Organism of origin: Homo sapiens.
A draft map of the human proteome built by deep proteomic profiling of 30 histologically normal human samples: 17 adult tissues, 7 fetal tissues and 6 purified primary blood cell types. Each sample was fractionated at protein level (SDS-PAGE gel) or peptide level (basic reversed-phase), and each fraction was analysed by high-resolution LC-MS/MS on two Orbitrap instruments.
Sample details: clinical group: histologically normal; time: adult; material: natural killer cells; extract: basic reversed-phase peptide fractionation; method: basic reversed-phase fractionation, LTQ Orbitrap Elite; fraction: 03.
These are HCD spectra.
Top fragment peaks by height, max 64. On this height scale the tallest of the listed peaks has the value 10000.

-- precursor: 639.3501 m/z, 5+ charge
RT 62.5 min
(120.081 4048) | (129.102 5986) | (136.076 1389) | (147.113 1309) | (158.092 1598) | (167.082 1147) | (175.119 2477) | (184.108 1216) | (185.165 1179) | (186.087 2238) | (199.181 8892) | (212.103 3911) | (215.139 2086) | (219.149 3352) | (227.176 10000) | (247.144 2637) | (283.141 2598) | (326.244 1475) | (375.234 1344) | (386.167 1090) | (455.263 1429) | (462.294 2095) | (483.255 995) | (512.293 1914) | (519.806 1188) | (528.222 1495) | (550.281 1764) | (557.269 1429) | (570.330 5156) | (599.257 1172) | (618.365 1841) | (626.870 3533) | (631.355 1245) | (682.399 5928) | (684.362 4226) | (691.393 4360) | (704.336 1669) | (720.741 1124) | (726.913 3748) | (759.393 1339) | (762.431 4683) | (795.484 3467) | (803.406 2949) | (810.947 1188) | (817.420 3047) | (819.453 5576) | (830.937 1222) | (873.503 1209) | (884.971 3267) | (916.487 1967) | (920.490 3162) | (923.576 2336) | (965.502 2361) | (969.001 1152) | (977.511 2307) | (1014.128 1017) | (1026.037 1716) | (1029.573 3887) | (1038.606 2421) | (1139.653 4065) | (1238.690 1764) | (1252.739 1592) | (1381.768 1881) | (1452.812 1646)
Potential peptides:
1) LLVFANKQDLPNAMNAAEITDKLGLHSLR (near certain, 99%)
Chemical formula: C141H234N40O42S | Mass error: +0.5 ppm | Observed mass: 3191.714 Da
Peak assignments:
(120.081 4048) imm. F | (129.102 5986) unknown | (136.076 1389) unknown | (147.113 1309) unknown | (158.092 1598) y1-NH3 | (167.082 1147) unknown | (175.119 2477) y1 | (184.108 1216) internal-PN-CO | (185.165 1179) unknown | (186.087 2238) internal-AN | (199.181 8892) a2 | (212.103 3911) internal-PN | (215.139 2086) internal-IT | (219.149 3352) internal-VF-CO | (227.176 10000) b2 | (247.144 2637) internal-VF | (283.141 2598) internal-PNA | (326.244 1475) b3 | (375.234 1344) y3 | (386.167 1090) internal-NAAE | (455.263 1429) unknown | (462.294 2095) y8²⁺ | (483.255 995) unknown | (512.293 1914) y4 | (519.806 1188) y9²⁺ | (528.222 1495) internal-PNAMN | (550.281 1764) unknown | (557.269 1429) unknown | (570.330 5156) y10²⁺ | (599.257 1172) internal-PNAMNA | (618.365 1841) y11-NH3²⁺ | (626.870 3533) y11²⁺ | (631.355 1245) unknown | (682.399 5928) y6 | (684.362 4226) y19³⁺ | (691.393 4360) y12²⁺ | (704.336 1669) unknown | (720.741 1124) unknown | (726.913 3748) y13²⁺ | (759.393 1339) unknown | (762.431 4683) y14²⁺ | (795.484 3467) y7 | (803.406 2949) unknown | (810.947 1188) unknown | (817.420 3047) unknown | (819.453 5576) y15²⁺ | (830.937 1222) unknown | (873.503 1209) unknown | (884.971 3267) y16²⁺ | (916.487 1967) unknown | (920.490 3162) y17²⁺ | (923.576 2336) y8 | (965.502 2361) unknown | (969.001 1152) y18-NH3²⁺ | (977.511 2307) y18²⁺ | (1014.128 1017) unknown | (1026.037 1716) y19²⁺ | (1029.573 3887) b9 | (1038.606 2421) y9 | (1139.653 4065) y10 | (1238.690 1764) unknown | (1252.739 1592) y11 | (1381.768 1881) y12 | (1452.812 1646) y13